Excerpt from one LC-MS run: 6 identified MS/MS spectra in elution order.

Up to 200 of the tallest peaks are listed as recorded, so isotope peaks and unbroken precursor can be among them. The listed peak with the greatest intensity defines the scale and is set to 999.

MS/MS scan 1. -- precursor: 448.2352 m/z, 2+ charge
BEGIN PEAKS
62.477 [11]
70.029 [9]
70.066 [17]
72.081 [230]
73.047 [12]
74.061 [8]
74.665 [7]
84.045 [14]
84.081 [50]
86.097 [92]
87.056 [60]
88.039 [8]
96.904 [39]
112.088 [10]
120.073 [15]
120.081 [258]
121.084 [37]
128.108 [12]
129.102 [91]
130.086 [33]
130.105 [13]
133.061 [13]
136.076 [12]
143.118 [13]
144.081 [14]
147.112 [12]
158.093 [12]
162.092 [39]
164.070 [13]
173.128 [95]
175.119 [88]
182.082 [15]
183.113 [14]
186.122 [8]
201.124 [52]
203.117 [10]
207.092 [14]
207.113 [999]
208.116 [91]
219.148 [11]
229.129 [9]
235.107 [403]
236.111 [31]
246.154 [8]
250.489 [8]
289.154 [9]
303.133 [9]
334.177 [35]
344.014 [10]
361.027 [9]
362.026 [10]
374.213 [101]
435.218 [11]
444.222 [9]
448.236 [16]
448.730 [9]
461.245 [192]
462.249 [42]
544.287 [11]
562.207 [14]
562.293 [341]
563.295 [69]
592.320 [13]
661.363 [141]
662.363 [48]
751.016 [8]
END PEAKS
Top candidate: SFVTSGAAR
P(correct): 0.99
Elemental formula: C38H62N12O13
Intensity explained: 82%
Peak identities: 175.12 -> y1 +R; 246.15 -> y2 +A; 374.21 -> y4 +GA; 461.25 -> y5 +S; 562.29 -> y6 +T; 661.36 -> y7 +V; 235.11 -> b2 +SF; 334.18 -> b3 +V; 435.22 -> b4 +T; 158.09 -> y1-NH3; 229.13 -> y2-NH3; 444.22 -> y5-NH3; 544.29 -> y6-H2O; 207.11 -> a2; 448.24 -> precursor++; 173.13 -> int VT-CO; 183.11 -> int VT-H2O; 201.12 -> int VT; 72.08 -> imm(V); 74.06 -> imm(T); 112.09 -> imm(R-NH3); 120.08 -> imm(F); 121.08 -> imm(F) 13C; 208.12 -> a2 13C; 236.11 -> b2 13C; 462.25 -> y5 13C; 563.30 -> y6 13C; 662.36 -> y7 13C

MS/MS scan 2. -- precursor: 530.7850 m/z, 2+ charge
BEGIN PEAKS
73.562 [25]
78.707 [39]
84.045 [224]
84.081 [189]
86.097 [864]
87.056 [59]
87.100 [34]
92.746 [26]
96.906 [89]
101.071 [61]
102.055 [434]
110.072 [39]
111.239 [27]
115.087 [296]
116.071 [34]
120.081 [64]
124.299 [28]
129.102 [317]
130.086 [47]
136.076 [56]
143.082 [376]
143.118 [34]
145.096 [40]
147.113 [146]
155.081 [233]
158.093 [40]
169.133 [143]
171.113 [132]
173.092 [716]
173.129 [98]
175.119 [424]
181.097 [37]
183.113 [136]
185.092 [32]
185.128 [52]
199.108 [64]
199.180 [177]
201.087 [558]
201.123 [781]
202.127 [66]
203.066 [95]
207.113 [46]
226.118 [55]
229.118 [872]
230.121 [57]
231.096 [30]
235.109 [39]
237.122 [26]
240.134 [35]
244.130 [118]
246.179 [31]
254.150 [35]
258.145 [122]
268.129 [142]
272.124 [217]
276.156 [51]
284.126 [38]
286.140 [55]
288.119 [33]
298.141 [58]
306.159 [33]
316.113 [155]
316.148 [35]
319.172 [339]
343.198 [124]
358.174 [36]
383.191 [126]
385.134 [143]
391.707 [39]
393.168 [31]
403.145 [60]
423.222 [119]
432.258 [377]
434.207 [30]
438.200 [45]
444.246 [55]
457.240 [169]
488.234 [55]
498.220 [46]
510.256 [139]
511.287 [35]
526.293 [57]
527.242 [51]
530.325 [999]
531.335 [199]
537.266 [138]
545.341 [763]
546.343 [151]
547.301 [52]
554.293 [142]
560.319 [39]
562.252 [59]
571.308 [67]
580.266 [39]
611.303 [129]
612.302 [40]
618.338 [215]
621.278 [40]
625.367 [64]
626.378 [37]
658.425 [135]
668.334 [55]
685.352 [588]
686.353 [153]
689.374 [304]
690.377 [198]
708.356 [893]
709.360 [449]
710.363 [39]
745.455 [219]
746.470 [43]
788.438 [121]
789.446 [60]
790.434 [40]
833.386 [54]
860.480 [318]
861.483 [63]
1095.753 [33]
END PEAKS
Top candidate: AEDSIIIGSR
P(correct): 0.99
Elemental formula: C44H77N13O17
Intensity explained: 35%
Peak identities: 175.12 -> y1 +R; 319.17 -> y3 +GS; 432.26 -> y4 +I; 545.34 -> y5 +I; 658.43 -> y6 +I; 745.46 -> y7 +S; 860.48 -> y8 +D; 201.09 -> b2 +AE; 316.11 -> b3 +D; 403.15 -> b4 +S; 158.09 -> y1-NH3; 385.13 -> b4-H2O; 498.22 -> b5-H2O; 611.30 -> b6-H2O; 173.09 -> a2; 288.12 -> a3; 240.13 -> int IGS-H2O; 258.15 -> int IGS; 298.14 -> int DSI-H2O; 316.15 -> int DSI; 84.05 -> imm(E-H2O); 86.10 -> imm(L/I); 102.06 -> imm(E); 87.10 -> imm(L/I) 13C; 546.34 -> y5 13C; 612.30 -> b6-H2O 13C; 861.48 -> y8 13C
Likely interfering peptide: VEVDKNPVPTSFEK [z=3] - 147.11 -> y1; 229.12 -> b2; 276.16 -> y2; 423.22 -> y3; 510.26 -> y4; 571.31 -> b5; 685.35 -> b6; 708.36 -> y6

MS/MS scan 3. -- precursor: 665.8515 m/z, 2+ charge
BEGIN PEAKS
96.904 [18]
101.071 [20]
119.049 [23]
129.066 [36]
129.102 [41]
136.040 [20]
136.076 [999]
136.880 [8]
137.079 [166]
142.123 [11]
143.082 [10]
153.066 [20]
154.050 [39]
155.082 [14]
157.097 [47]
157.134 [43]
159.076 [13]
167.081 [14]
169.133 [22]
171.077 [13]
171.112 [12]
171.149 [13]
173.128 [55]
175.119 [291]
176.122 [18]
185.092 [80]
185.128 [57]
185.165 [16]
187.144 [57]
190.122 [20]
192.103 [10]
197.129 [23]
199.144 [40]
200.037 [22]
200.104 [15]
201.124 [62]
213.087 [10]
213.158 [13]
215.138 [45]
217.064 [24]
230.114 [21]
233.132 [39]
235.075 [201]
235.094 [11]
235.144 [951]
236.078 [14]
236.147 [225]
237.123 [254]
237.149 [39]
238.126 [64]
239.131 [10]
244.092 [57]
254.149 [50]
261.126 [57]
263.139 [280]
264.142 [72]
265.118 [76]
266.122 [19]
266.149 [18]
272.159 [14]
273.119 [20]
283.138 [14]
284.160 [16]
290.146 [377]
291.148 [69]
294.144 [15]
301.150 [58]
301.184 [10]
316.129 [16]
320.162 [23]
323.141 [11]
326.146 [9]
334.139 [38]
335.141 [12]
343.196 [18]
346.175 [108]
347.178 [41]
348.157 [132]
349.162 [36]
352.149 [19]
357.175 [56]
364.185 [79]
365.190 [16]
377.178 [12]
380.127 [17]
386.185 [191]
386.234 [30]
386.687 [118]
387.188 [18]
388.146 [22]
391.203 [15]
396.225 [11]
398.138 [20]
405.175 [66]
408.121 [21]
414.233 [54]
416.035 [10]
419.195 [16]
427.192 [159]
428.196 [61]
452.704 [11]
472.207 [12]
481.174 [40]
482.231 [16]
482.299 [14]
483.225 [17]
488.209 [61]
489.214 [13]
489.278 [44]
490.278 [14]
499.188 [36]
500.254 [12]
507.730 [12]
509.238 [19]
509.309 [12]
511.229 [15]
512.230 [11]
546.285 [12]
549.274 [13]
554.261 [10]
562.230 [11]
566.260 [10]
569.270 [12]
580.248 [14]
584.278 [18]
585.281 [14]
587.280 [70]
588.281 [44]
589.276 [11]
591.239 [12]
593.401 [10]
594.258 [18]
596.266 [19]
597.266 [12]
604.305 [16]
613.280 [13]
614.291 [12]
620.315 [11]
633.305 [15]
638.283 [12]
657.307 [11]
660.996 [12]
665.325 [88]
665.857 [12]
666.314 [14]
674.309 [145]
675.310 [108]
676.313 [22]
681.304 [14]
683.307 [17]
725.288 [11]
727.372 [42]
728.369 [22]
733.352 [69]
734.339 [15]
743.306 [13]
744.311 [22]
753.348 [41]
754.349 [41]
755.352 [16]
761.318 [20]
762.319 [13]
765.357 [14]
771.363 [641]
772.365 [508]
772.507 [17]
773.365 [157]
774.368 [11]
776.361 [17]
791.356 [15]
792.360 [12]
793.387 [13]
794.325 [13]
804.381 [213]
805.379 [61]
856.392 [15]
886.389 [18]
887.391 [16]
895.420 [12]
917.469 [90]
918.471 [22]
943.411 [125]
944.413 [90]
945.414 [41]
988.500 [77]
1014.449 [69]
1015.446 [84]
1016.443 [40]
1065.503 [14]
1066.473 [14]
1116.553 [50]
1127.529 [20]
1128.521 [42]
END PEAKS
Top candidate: LTGAAIAEDVQSR
P(correct): 0.90
Elemental formula: C55H95N17O21
Intensity explained: 13%
Peak identities: 175.12 -> y1 +R; 489.28 -> y4 +VQS; 604.31 -> y5 +D; 733.35 -> y6 +E; 804.38 -> y7 +A; 917.47 -> y8 +I; 988.50 -> y9 +A; 1116.55 -> y11 +GA; 215.14 -> b2 +LT; 272.16 -> b3 +G; 343.20 -> b4 +A; 414.23 -> b5 +A; 587.28 -> y5-NH3; 197.13 -> b2-H2O; 254.15 -> b3-H2O; 396.23 -> b5-H2O; 509.31 -> b6-H2O; 187.14 -> a2; 101.07 -> imm(Q); 176.12 -> y1 13C; 490.28 -> y4 13C; 588.28 -> y5-NH3 13C; 805.38 -> y7 13C; 918.47 -> y8 13C

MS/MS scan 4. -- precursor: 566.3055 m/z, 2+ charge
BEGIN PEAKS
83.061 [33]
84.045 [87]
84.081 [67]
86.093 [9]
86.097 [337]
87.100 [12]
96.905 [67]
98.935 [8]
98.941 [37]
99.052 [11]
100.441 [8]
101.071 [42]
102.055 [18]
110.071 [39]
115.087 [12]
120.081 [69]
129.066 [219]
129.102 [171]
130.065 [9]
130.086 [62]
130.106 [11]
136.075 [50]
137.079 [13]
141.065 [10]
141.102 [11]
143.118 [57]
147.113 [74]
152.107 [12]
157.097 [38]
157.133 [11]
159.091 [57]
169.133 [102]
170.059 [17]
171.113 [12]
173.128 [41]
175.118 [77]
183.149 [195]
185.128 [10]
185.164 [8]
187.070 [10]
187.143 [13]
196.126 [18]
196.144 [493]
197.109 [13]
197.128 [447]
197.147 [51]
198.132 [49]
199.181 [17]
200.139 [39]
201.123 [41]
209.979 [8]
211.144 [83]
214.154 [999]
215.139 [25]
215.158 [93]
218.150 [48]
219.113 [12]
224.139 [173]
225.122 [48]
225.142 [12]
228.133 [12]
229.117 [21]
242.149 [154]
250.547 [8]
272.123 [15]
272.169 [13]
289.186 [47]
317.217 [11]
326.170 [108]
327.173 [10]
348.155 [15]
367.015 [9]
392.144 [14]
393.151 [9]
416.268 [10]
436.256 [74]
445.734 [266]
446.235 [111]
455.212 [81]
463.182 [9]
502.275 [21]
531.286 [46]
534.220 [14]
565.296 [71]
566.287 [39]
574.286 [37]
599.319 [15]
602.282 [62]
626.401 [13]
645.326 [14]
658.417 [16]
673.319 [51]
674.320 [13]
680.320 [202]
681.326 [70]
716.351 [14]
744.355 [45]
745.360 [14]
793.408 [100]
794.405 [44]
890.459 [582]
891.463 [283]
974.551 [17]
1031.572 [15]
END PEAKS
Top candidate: QIPLDEFAAK
P(correct): 0.99
Elemental formula: C52H82N12O16
Intensity explained: 66%
Peak identities: 147.11 -> y1 +K; 218.15 -> y2 +A; 289.19 -> y3 +A; 436.26 -> y4 +F; 680.32 -> y6 +DE; 793.41 -> y7 +L; 890.46 -> y8 +P; 445.73 -> y8++; 502.28 -> y9++ +I; 242.15 -> b2 +QI; 129.10 -> y1-H2O; 130.09 -> y1-NH3; 200.14 -> y2-H2O; 201.12 -> y2-NH3; 224.14 -> b2-H2O; 225.12 -> b2-NH3; 101.07 -> a1; 214.15 -> a2; 183.15 -> int IP-CO; 211.14 -> int IP; 219.11 -> int FA; 229.12 -> int LD; 326.17 -> int PLD; 348.16 -> int EFA; 392.14 -> int DEF; 455.21 -> int PLDE; 463.18 -> int DEFA; 602.28 -> int PLDEF; 673.32 -> int PLDEFA; 84.05 -> imm(E-H2O); 84.08 -> imm(K-NH3); 86.10 -> imm(L/I); 102.06 -> imm(E); 120.08 -> imm(F); 87.10 -> imm(L/I) 13C; 130.11 -> y1-H2O 13C; 215.16 -> a2 13C; 225.14 -> b2-H2O 13C; 327.17 -> int PLD 13C; 446.24 -> y8++ 13C; 674.32 -> int PLDEFA 13C; 681.33 -> y6 13C; 794.41 -> y7 13C; 891.46 -> y8 13C

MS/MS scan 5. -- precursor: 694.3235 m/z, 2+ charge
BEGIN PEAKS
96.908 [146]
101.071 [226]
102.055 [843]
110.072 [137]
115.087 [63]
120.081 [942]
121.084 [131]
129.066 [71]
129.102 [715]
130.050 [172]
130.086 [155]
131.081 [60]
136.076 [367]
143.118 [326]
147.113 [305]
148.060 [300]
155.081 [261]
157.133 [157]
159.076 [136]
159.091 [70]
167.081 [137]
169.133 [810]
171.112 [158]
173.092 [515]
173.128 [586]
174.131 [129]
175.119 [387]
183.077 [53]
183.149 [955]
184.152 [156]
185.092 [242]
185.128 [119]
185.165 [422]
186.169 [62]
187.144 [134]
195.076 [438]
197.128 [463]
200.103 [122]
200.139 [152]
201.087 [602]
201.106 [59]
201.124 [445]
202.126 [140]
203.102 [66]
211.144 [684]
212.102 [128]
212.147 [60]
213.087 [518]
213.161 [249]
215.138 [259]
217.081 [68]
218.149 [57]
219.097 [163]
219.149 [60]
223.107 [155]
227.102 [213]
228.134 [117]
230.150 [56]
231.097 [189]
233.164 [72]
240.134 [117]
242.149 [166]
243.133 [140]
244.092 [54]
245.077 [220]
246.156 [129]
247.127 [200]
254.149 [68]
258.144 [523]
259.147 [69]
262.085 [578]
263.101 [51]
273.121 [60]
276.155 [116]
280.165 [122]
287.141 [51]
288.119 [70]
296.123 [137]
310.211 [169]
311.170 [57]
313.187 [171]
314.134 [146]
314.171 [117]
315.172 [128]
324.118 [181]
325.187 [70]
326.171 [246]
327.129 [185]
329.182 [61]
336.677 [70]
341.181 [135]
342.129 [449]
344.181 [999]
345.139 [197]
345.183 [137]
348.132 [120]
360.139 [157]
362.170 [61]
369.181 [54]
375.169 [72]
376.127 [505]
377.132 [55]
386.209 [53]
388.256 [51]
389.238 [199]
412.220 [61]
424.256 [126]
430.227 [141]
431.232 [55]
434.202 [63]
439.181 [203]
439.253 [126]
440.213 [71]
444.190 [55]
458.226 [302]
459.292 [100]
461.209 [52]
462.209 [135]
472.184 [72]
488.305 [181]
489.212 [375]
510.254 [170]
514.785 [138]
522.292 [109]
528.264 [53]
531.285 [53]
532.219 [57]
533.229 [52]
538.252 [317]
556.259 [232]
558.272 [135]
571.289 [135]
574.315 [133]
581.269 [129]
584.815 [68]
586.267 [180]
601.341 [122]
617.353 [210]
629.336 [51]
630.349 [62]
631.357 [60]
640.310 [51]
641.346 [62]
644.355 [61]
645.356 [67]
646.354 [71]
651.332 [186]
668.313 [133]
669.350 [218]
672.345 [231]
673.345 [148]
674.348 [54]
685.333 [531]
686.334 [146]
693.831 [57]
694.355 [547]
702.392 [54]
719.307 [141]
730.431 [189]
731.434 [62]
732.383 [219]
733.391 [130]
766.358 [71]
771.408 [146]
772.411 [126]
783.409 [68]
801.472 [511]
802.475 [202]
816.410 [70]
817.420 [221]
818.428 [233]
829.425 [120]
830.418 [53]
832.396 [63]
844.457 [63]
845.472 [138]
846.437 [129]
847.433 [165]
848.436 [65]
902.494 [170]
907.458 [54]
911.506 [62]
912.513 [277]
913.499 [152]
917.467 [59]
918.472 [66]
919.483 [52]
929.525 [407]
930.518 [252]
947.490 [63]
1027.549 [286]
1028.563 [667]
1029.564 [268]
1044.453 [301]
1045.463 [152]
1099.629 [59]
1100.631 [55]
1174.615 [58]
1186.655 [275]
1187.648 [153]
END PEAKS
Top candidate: ETEPVLNM(ox)NPLD
P(correct): 0.99
Elemental formula: C58H94N14O23S
Intensity explained: 16%
Peak identities: 247.13 -> y2 +LD; 344.18 -> y3 +P; 458.23 -> y4 +N; 719.31 -> y6 +NM(ox); 832.40 -> y7 +L; 231.10 -> b2 +ET; 360.14 -> b3 +E; 556.26 -> b5 +PV; 669.35 -> b6 +L; 1044.45 -> b9 +NM(ox)N; 326.17 -> y3-H2O; 440.21 -> y4-H2O; 213.09 -> b2-H2O; 342.13 -> b3-H2O; 439.18 -> b4-H2O; 538.25 -> b5-H2O; 651.33 -> b6-H2O; 766.36 -> b7-NH3; 102.06 -> a1; 203.10 -> a2; 528.26 -> a5; 641.35 -> a6; 345.18 -> y3 13C; 1045.46 -> b9 13C

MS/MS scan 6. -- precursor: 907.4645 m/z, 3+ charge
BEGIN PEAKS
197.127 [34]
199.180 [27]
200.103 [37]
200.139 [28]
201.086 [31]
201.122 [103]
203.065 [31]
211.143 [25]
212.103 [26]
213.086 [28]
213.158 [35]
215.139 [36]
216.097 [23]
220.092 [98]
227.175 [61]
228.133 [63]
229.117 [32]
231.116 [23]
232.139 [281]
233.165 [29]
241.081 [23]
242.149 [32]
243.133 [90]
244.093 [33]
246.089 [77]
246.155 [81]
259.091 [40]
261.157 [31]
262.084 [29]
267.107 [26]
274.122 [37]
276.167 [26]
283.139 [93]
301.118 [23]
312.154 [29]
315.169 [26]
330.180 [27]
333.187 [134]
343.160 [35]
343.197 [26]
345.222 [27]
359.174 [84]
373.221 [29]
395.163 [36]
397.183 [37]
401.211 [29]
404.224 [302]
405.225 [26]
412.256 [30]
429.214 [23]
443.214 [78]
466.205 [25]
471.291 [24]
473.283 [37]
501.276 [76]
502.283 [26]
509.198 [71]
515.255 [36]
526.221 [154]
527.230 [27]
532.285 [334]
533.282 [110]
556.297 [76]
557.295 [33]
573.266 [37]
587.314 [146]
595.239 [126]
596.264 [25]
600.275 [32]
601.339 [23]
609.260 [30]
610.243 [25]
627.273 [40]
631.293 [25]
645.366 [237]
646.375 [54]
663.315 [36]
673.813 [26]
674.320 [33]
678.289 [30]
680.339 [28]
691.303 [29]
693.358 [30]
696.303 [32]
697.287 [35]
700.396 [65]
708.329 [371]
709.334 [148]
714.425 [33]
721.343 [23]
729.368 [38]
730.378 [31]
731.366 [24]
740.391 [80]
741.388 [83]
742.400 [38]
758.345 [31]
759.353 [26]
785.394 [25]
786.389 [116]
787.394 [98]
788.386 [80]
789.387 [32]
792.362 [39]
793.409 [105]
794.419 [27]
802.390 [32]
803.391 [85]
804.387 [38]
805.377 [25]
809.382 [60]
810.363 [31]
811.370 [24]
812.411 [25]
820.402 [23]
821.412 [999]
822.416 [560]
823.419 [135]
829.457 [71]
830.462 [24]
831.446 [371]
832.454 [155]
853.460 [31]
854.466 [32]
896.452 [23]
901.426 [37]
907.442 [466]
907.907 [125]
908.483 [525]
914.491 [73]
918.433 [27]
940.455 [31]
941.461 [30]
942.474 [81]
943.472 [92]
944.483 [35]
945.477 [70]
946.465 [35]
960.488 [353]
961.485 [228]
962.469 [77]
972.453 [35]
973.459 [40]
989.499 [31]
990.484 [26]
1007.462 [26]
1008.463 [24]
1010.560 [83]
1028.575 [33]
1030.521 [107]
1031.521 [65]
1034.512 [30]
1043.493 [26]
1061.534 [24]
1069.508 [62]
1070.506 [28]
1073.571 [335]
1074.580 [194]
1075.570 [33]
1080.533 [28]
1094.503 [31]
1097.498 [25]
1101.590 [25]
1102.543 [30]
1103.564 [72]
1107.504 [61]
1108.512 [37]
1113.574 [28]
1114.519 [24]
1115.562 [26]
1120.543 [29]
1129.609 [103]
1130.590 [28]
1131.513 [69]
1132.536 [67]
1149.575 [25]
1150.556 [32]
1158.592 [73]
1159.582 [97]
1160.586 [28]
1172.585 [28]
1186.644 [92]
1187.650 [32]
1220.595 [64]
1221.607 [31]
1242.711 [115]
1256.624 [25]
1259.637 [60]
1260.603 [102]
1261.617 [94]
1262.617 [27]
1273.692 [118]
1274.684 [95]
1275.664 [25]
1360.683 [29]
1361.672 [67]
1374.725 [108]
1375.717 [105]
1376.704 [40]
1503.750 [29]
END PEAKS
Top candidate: HEQAELIPANNETSLLEWLQATGR
P(correct): 0.90
Elemental formula: C118H186N34O40
Intensity explained: 50%
Peak identities: 232.14 -> y2 +GR; 333.19 -> y3 +T; 404.22 -> y4 +A; 532.29 -> y5 +Q; 645.37 -> y6 +L; 831.45 -> y7 +W; 960.49 -> y8 +E; 1073.57 -> y9 +L; 1186.64 -> y10 +L; 1273.69 -> y11 +S; 1374.73 -> y12 +T; 267.11 -> b2 +HE; 395.16 -> b3 +Q; 466.21 -> b4 +A; 595.24 -> b5 +E; 708.33 -> b6 +L; 821.41 -> b7 +I; 989.50 -> b9 +PA; 673.81 -> b12++ +NNE; 945.48 -> b17++; 515.26 -> y5-NH3; 942.47 -> y8-H2O; 943.47 -> y8-NH3; 691.30 -> b6-NH3; 803.39 -> b7-H2O; 901.43 -> b8-NH3; 1150.56 -> b20-NH3++; 1360.68 -> precursor++; 199.18 -> int LI-CO; 200.10 -> int QA; 201.09 -> int AE; 201.12 -> int SL; 211.14 -> int IP; 215.14 -> int EL-CO; 216.10 -> int NE-CO; 227.18 -> int LI; 242.15 -> int LQ; 243.13 -> int EL; 244.09 -> int NE; 283.14 -> int PAN; 397.18 -> int PANN; 429.21 -> int LEW; 526.22 -> int PANNE; 627.27 -> int PANNET; 405.23 -> y4 13C; 646.38 -> y6 13C; 674.32 -> b12++ 13C; 709.33 -> b6 13C; 822.42 -> b7 13C; 823.42 -> b7 13C2; 832.45 -> y7 13C; 944.48 -> y8-NH3 13C; 961.49 -> y8 13C; 1074.58 -> y9 13C; 1187.65 -> y10 13C; 1274.68 -> y11 13C; 1375.72 -> y12 13C

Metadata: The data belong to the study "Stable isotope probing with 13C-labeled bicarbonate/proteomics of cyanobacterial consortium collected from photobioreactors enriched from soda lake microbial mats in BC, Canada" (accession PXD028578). Sample details: organism: cyanobacterial consortium (Candidatus Phormidium alkaliphilum with heterotrophic bacteria); material: cell pellet; treatment: 13C-bicarbonate (2% 13C); setting: stirred photobioreactor, 16:8 h light:dark. Protease used: trypsin. Which instrument and fragmentation? Q Exactive and HCD.